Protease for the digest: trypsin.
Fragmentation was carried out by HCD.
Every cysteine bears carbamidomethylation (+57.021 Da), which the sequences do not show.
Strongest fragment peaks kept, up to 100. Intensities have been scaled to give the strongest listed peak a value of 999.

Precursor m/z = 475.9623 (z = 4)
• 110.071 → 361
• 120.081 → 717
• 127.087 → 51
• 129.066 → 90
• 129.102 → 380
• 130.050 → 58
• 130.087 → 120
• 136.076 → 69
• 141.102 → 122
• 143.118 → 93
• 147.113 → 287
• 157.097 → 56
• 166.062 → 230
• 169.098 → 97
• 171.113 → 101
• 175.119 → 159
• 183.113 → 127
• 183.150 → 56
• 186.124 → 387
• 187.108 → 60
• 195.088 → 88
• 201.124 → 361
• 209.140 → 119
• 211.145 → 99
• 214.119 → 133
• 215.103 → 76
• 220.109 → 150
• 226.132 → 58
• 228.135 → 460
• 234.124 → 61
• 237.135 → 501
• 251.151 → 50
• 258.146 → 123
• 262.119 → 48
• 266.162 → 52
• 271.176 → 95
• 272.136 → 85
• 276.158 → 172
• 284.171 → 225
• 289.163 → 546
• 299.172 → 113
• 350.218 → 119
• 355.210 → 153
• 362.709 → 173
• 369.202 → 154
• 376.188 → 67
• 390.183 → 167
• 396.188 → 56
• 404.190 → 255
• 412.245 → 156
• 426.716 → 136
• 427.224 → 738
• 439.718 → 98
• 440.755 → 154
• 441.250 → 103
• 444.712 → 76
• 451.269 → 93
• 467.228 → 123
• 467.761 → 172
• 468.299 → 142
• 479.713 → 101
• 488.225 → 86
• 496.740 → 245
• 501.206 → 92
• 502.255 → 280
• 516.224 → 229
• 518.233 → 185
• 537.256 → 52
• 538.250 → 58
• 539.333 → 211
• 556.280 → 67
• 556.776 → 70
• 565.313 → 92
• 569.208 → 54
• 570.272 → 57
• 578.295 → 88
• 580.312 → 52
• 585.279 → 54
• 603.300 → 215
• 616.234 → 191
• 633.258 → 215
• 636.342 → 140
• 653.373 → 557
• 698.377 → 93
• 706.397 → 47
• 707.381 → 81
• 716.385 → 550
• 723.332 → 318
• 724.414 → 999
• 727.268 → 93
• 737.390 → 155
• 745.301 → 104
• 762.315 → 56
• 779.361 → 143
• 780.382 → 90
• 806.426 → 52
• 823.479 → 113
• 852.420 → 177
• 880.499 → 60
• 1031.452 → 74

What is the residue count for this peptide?
16 residues.

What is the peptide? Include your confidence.
NVGHSFHVNFEDNDNR
Confidence in the match: confident, 99%

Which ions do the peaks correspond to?
110.071: Imm-H, 120.081: Imm-F, 175.119: y1, 186.124: a2, 214.119: b2, 272.136: y2-17, 289.163: y2, 390.183: b7^2+, 404.190: y3, 439.718: b8^2+, 488.225: b9-17^2+, 496.740: b9^2+, 501.206: y4-17, 518.233: y4, 570.272: b10^2+, 616.234: y5-17, 633.258: y5, 779.361: b7

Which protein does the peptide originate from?
Carbonic anhydrase 1 (CA1, P00915), residues 62 to 77.